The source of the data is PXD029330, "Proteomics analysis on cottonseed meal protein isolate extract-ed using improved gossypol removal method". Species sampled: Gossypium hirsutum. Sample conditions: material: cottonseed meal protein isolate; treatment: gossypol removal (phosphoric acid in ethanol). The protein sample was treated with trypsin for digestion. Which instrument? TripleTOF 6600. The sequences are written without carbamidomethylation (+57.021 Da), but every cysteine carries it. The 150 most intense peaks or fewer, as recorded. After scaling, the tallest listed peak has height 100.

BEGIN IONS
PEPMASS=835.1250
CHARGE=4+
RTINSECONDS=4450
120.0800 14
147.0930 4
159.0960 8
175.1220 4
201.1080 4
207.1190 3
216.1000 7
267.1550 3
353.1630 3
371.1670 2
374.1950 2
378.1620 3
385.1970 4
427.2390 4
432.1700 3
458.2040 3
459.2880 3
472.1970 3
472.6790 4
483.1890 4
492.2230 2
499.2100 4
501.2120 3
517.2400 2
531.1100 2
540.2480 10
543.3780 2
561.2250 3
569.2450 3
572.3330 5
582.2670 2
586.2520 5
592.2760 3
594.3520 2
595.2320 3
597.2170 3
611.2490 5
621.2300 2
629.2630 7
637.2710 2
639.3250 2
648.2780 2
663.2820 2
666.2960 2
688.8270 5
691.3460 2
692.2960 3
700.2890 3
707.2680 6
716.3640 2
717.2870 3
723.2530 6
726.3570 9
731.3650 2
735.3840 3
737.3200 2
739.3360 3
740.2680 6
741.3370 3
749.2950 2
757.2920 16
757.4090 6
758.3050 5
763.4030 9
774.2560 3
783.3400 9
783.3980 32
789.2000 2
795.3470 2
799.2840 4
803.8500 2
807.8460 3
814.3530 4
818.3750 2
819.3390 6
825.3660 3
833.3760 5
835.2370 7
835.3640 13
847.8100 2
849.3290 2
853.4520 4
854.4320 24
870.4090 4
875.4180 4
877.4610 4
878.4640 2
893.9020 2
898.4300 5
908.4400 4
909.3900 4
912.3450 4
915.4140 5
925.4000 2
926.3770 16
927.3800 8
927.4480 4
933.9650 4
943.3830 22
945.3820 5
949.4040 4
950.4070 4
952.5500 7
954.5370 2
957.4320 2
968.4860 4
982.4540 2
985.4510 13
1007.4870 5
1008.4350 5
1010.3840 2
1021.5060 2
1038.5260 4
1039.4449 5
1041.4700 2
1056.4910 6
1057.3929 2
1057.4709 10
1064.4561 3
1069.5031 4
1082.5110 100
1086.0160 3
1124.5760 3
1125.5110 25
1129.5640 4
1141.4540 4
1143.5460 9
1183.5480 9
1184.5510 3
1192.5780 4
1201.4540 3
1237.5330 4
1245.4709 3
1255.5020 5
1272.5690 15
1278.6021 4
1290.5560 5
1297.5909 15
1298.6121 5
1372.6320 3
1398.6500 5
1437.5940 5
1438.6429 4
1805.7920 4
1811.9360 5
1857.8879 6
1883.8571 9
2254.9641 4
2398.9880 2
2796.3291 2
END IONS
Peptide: QAGNEGAEWISFFTNSEATNTPMAGSVSFMR [high, 90%]
PTMs: none; Calculated monoisotopic mass: 3336.4816 Da; Bond coverage: 15 of 30; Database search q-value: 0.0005; Residues the ladder does not order: Q1-N4, E5-E8, S11-F12, F13-A18, A24-G25, S28-M30
Fragment ions:
m/z 1082.5110: y10
m/z 1125.5110: b11-H2O
m/z 854.4320: y8
m/z 943.3830: b9
m/z 926.3770: b9-NH3
m/z 757.2920: b8
m/z 1272.5690: b12-H2O
m/z 1297.5909: y12
m/z 120.0800: F immonium
m/z 985.4510: y9
m/z 540.2480: y4
m/z 726.3570: y6
m/z 1883.8571: y18-NH3
m/z 1183.5480: y11
m/z 927.3800: b9-NH3 M+1
m/z 740.2680: b8-NH3
m/z 1056.4910: b10
m/z 611.2490: b7-NH3
m/z 1398.6500: y13
m/z 1039.4449: b10-NH3
m/z 1290.5560: b12
m/z 175.1220: y1
m/z 483.1890: b5-NH3
m/z 592.2760: y11²⁺
m/z 432.1700: int TNSE
m/z 1184.5510: y11 M+1
m/z 353.1630: b4-H2O
m/z 371.1670: b4
m/z 639.3250: y5